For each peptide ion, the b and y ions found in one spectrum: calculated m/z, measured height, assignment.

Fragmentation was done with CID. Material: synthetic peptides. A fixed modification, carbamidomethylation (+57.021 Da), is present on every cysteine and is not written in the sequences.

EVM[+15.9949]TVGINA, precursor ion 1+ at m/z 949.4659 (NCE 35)
mass = 376.154; intensity = 5; ann = b_3+,
mass = 473.272; intensity = 9; ann = y_5+,
mass = 477.201; intensity = 6; ann = b_4+,
mass = 574.320; intensity = 13; ann = y_6+,
mass = 576.270; intensity = 49; ann = b_5+,
mass = 633.291; intensity = 22; ann = b_6+,
mass = 721.355; intensity = 16; ann = y_7+,
mass = 746.375; intensity = 100; ann = b_7+,
mass = 860.418; intensity = 27; ann = b_8+

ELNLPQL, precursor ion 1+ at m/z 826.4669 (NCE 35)
mass = 260.160; intensity = 1; ann = y_2+,
mass = 357.177; intensity = 100; ann = b_3+,
mass = 470.261; intensity = 12; ann = b_4+,
mass = 567.314; intensity = 3; ann = b_5+,
mass = 584.340; intensity = 4; ann = y_5+,
mass = 695.372; intensity = 9; ann = b_6+

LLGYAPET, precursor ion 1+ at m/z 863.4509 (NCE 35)
mass = 284.197; intensity = 2; ann = b_3+,
mass = 346.161; intensity = 100; ann = y_3+,
mass = 417.198; intensity = 29; ann = y_4+,
mass = 447.260; intensity = 2; ann = b_4+,
mass = 518.297; intensity = 100; ann = b_5+,
mass = 580.261; intensity = 6; ann = y_5+,
mass = 615.350; intensity = 6; ann = b_6+,
mass = 637.283; intensity = 14; ann = y_6+,
mass = 744.393; intensity = 73; ann = b_7+,
mass = 750.367; intensity = 7; ann = y_7+

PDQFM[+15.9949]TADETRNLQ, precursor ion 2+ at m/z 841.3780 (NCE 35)
mass = 341.146; intensity = 13; ann = b_3+,
mass = 374.203; intensity = 3; ann = y_3+,
mass = 488.214; intensity = 7; ann = b_4+,
mass = 530.305; intensity = 13; ann = y_4+,
mass = 597.775; intensity = 2; ann = y_10++,
mass = 631.352; intensity = 25; ann = y_5+,
mass = 635.249; intensity = 8; ann = b_5+,
mass = 654.780; intensity = 9; ann = b_11++,
mass = 671.309; intensity = 5; ann = y_11++,
mass = 711.801; intensity = 38; ann = b_12++,
mass = 735.338; intensity = 13; ann = y_12++,
mass = 736.297; intensity = 14; ann = b_6+,
mass = 760.395; intensity = 35; ann = y_6+,
mass = 768.343; intensity = 100; ann = b_13++,
mass = 792.852; intensity = 4; ann = y_13++,
mass = 807.334; intensity = 8; ann = b_7+,
mass = 875.422; intensity = 33; ann = y_7+,
mass = 922.361; intensity = 18; ann = b_8+,
mass = 946.459; intensity = 25; ann = y_8+,
mass = 1047.506; intensity = 36; ann = y_9+,
mass = 1051.404; intensity = 8; ann = b_9+,
mass = 1152.451; intensity = 4; ann = b_10+,
mass = 1194.542; intensity = 17; ann = y_10+,
mass = 1308.552; intensity = 8; ann = b_11+,
mass = 1341.610; intensity = 14; ann = y_11+,
mass = 1422.595; intensity = 3; ann = b_12+,
mass = 1469.669; intensity = 1; ann = y_12+,
mass = 1535.679; intensity = 7; ann = b_13+